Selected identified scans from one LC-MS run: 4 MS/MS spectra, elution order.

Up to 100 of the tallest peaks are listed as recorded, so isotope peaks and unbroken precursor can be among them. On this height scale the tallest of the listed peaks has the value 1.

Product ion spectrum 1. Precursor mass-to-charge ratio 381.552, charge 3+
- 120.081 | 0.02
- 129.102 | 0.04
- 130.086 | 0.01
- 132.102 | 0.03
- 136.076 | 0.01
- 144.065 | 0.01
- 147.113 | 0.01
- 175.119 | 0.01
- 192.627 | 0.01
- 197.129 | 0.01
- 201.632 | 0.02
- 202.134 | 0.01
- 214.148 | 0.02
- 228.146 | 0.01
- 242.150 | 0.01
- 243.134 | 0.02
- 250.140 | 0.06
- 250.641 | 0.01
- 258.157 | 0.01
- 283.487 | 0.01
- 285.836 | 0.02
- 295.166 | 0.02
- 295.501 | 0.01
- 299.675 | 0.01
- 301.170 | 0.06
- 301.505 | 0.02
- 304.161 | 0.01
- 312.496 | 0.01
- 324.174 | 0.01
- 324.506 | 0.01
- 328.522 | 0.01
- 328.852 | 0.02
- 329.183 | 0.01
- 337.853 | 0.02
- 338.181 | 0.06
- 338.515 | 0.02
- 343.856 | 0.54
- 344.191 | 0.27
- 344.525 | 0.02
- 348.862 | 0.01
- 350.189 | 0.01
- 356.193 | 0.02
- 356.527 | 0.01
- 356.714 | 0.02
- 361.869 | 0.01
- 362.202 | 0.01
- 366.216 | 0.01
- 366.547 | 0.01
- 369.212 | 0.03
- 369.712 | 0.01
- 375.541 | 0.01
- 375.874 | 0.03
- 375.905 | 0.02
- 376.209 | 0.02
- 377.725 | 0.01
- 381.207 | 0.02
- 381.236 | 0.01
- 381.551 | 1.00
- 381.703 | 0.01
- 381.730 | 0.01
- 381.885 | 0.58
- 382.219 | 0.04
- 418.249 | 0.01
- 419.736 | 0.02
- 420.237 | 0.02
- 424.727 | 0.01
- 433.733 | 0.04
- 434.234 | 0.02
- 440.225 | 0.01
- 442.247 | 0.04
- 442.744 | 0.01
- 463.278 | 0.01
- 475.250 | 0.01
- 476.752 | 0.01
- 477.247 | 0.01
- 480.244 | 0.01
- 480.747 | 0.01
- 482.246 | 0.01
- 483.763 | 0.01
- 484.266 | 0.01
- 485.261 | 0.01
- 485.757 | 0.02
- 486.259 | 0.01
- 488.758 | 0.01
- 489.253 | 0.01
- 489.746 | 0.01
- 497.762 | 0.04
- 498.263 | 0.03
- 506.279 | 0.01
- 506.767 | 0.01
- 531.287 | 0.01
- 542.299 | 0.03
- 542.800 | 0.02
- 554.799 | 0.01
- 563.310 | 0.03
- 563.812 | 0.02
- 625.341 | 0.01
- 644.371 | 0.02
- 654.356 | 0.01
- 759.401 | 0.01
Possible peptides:
1. RARDVREQL (prob. 99%)
Interpreted peaks: y(1)+ at 132.102, y(5)+ at 644.371, y(6)+ at 759.401, b(2)+ at 228.146, b(3)++ at 192.627, b(4)++ at 250.140, b(5)++ at 299.675, b(6)++ at 377.725, b(7)++ at 442.247, b(8)++ at 506.279, y(2)-H2O+ at 242.150, y(2)-NH3+ at 243.134, y(8)-NH3++ at 485.261, b(4)-NH3+ at 482.246, b(6)-NH3++ at 369.212, b(7)-NH3++ at 433.733, b(8)-NH3++ at 497.762, prec-NH3+++ at 375.874, prec+++ at 381.551, b(4)++ M+1 at 250.641, b(6)-NH3++ M+1 at 369.712, prec-NH3+++ M+1 at 376.209, prec+++ M+1 at 381.885, prec+++ M+2 at 382.219, b(7)-NH3++ M+1 at 434.234, b(7)++ M+1 at 442.744, b(8)-NH3++ M+1 at 498.263

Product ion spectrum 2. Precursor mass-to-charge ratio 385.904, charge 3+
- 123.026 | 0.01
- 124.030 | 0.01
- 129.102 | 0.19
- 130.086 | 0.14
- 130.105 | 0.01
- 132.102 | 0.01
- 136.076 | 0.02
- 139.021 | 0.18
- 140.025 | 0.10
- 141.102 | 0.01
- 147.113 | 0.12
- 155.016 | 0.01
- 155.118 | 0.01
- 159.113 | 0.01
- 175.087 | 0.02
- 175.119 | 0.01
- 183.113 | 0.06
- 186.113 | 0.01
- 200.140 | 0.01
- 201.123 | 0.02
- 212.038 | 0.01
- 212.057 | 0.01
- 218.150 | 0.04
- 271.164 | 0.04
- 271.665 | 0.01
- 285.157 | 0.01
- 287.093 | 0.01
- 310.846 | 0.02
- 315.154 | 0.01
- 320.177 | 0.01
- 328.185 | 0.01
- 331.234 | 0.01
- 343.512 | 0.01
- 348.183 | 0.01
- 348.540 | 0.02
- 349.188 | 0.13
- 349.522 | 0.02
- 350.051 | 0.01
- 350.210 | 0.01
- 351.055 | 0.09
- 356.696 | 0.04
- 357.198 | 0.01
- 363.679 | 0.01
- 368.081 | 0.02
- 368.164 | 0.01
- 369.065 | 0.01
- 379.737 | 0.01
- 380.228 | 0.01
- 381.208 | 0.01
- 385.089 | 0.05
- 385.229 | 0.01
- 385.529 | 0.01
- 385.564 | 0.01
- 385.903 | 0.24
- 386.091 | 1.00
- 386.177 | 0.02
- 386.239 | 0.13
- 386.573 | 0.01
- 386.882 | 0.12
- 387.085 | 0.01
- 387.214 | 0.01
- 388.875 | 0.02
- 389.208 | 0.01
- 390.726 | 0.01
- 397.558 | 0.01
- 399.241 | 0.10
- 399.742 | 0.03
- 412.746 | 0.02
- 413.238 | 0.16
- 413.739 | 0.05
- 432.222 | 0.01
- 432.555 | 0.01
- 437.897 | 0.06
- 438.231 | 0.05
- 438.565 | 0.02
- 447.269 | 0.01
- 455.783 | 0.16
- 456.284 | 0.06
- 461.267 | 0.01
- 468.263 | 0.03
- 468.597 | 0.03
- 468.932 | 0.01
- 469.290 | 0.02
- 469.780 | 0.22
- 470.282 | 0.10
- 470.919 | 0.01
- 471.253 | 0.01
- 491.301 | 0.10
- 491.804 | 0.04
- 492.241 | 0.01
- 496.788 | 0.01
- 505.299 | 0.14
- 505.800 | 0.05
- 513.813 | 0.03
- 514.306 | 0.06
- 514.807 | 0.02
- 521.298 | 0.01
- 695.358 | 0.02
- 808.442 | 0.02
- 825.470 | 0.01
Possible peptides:
1. RLRDNGLLAK (prob. 99%)
Interpreted peaks: y(1)+ at 147.113, y(2)+ at 218.150, y(3)+ at 331.234, b(4)++ at 271.164, b(5)++ at 328.185, b(6)++ at 356.696, b(7)+ at 825.470, b(7)++ at 413.238, b(8)++ at 469.780, b(9)++ at 505.299, y(1)-H2O+ at 129.102, y(1)-NH3+ at 130.086, y(2)-H2O+ at 200.140, y(2)-NH3+ at 201.123, y(9)-H2O++ at 491.301, b(6)-NH3+ at 695.358, b(6)-NH3++ at 348.183, b(7)-NH3+ at 808.442, b(8)-NH3++ at 461.267, b(9)-NH3++ at 496.788, prec-NH3+++ at 380.228, prec+++ at 385.903, internal-NGL at 285.157, internal-RDN at 386.177, y(1)-H2O+ M+1 at 130.105, b(4)++ M+1 at 271.665, b(6)++ M+1 at 357.198, prec+++ M+1 at 386.239, prec+++ M+2 at 386.573, b(7)++ M+1 at 413.739, b(8)++ M+1 at 470.282, y(9)-H2O++ M+1 at 491.804, b(9)++ M+1 at 505.800

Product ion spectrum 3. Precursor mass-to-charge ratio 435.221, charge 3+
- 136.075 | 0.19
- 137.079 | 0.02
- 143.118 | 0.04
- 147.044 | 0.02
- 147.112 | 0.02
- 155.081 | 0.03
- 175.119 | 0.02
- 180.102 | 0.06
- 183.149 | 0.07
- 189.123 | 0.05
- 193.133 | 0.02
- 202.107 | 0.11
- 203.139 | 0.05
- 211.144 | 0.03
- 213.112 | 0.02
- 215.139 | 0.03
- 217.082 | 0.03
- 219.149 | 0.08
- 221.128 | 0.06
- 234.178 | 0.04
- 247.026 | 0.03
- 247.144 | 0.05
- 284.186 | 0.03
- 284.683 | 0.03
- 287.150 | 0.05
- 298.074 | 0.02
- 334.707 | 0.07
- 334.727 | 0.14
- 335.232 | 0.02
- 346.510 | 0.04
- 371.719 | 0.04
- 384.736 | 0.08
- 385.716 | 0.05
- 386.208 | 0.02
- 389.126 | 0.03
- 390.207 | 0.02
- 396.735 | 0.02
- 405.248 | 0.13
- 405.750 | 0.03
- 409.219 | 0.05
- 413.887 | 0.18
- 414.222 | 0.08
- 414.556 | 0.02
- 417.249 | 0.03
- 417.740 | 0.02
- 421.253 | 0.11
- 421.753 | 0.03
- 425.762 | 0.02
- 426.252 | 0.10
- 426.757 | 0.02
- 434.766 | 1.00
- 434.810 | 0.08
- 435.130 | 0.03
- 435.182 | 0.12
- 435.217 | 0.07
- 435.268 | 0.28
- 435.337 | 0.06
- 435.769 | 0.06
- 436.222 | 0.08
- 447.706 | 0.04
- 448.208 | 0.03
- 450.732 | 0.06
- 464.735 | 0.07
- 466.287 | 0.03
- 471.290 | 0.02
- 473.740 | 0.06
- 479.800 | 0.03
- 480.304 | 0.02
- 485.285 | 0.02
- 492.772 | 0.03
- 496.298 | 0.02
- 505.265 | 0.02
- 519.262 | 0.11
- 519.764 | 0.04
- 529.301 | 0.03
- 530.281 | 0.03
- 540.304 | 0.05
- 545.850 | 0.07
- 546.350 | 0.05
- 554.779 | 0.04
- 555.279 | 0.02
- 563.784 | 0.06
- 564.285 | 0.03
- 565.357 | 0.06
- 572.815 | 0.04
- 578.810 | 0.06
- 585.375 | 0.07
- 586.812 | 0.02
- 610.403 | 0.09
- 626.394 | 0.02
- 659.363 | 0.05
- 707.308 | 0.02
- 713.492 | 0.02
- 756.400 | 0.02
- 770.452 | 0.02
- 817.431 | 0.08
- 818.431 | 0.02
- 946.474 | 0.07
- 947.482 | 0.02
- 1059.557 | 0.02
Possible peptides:
1. M[Oxidation]PLESAYRHAL (prob. 99%)
Interpreted peaks: y(2)+ at 203.139, y(4)+ at 496.298, y(5)+ at 659.363, y(7)+ at 817.431, y(7)++ at 409.219, y(8)+ at 946.474, y(8)++ at 473.740, y(9)+ at 1059.557, y(9)++ at 530.281, y(10)++ at 578.810, y(10)+++ at 386.208, y(8)-H2O++ at 464.735, prec-CH4SO+++ at 413.887, prec+++ at 435.217, immonium Y at 136.075, immonium Y M+1 at 137.079, prec-CH4SO+++ M+1 at 414.222, prec-CH4SO+++ M+2 at 414.556, y(7)+ M+1 at 818.431, y(8)+ M+1 at 947.482

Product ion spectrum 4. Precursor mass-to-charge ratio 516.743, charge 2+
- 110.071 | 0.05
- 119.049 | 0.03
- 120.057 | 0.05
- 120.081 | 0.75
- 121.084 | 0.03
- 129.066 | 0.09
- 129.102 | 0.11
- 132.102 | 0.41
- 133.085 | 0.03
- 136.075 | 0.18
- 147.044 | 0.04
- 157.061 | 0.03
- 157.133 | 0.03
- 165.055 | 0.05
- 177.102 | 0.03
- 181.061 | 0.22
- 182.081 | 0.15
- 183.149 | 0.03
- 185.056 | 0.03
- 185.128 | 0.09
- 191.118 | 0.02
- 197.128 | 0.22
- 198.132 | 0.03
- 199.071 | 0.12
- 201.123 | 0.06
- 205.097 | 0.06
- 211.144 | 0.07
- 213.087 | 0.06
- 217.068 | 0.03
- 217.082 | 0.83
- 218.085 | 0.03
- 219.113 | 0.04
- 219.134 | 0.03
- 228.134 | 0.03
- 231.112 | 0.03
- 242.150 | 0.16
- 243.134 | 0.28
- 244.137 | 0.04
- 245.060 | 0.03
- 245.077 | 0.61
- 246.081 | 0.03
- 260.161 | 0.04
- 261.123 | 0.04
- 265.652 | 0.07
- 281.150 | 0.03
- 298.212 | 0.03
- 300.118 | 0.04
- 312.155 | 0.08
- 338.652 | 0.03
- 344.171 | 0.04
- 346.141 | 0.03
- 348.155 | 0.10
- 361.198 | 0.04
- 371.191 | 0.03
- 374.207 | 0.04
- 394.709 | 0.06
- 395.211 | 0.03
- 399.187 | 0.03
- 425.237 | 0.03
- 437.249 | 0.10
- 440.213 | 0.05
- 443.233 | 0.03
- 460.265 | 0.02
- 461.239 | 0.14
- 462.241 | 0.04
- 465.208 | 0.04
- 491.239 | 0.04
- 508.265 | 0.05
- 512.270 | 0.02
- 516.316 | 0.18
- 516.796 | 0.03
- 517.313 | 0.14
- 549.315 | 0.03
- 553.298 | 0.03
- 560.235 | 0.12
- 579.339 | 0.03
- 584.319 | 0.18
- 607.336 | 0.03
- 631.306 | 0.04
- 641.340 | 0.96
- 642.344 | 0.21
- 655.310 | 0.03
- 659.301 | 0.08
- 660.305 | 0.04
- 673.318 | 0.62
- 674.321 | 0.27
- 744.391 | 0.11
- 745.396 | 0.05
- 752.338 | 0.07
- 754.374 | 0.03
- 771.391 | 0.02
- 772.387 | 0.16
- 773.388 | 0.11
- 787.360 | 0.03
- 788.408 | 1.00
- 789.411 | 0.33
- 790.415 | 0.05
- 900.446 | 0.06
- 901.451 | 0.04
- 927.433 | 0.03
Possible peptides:
1. DEFGFRVY (prob. 99%)
Interpreted peaks: y(1)+ at 182.081, y(2)+ at 281.150, y(3)+ at 437.249, y(4)+ at 584.319, y(5)+ at 641.340, y(6)+ at 788.408, y(6)++ at 394.709, b(2)+ at 245.077, b(6)+ at 752.338, a(2)+ at 217.082, internal-FG-CO at 177.102, internal-FG at 205.097, internal-GFR at 361.198, internal-GFRV at 460.265, internal-FGFR at 508.265, immonium F at 120.081, immonium Y at 136.075, immonium F M+1 at 121.084, a(2)+ M+1 at 218.085, b(2)+ M+1 at 246.081, y(6)++ M+1 at 395.211, y(5)+ M+1 at 642.344, y(6)+ M+1 at 789.411, y(6)+ M+2 at 790.415

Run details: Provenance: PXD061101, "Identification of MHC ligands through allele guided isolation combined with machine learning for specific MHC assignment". The sample was sourced from Homo sapiens. Recorded for this sample: strain: LP-1; material: cell line MHC class I immunopeptides; extract: 35% acetonitrile C18 elution. Keep in mind that nobody digested this sample with a protease before measuring it. Acquisition: HCD on Q Exactive.